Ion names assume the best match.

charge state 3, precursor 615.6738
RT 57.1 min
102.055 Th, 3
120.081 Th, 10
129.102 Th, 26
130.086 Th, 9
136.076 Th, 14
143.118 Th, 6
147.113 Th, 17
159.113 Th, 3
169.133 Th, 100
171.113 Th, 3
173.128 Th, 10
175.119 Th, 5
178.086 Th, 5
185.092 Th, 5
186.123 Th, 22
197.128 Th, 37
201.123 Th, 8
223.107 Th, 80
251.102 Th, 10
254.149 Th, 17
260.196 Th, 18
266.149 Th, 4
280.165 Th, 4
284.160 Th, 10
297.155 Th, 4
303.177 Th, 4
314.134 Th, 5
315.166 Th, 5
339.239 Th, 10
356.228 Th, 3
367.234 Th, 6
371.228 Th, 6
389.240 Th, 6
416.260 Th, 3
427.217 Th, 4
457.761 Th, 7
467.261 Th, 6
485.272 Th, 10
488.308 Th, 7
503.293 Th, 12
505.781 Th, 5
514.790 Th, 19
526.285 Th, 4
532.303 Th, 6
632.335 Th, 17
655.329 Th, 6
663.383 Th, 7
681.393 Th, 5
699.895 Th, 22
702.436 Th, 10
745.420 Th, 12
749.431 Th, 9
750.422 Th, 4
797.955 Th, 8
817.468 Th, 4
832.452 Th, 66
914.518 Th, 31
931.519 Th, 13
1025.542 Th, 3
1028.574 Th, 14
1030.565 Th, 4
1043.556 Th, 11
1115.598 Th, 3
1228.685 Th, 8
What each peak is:
m/z 147.11: y1 +K
m/z 260.20: y2 +I
m/z 389.24: y3 +E
m/z 488.31: y4 +V
m/z 702.44: y6 +TL
m/z 817.47: y7 +D
m/z 914.52: y8 +P
m/z 457.76: y8++
m/z 1043.56: y9 +E
m/z 1228.69: y11 +GK
m/z 699.90: y13++ +GI
m/z 749.43: y14++ +V
m/z 797.96: y15++ +P
m/z 532.30: y15+++
m/z 251.10: b2 +SY
m/z 129.10: y1-H2O
m/z 130.09: y1-NH3
m/z 371.23: y3-H2O
m/z 1025.54: y9-H2O
m/z 223.11: a2
m/z 254.15: PVG internal
m/z 297.16: GKE-H2O internal
m/z 314.13: PDT internal
m/z 315.17: GKE internal
m/z 356.23: GIGK internal
m/z 367.23: PVGI internal
m/z 427.22: PDTL internal
m/z 526.29: PDTLV internal
m/z 655.33: PDTLVE internal
m/z 102.06: immonium E
m/z 136.08: immonium Y
Candidate sequences: {"SYPVGIGKEPDTLVEIK": "near certain, 99%"}
Formula: C84H137N19O27
Mass error: +3.5 ppm
Backbone bonds with an ion: 12 of 16
Precursor neutral mass: 1844.000 Da
Residues the ladder does not order: S1-Y2, G5-I6, G7-K8, T12-L13

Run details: The origin of the sample is Drosophila melanogaster. Cleavage enzyme: trypsin. Acquisition: HCD on Q Exactive.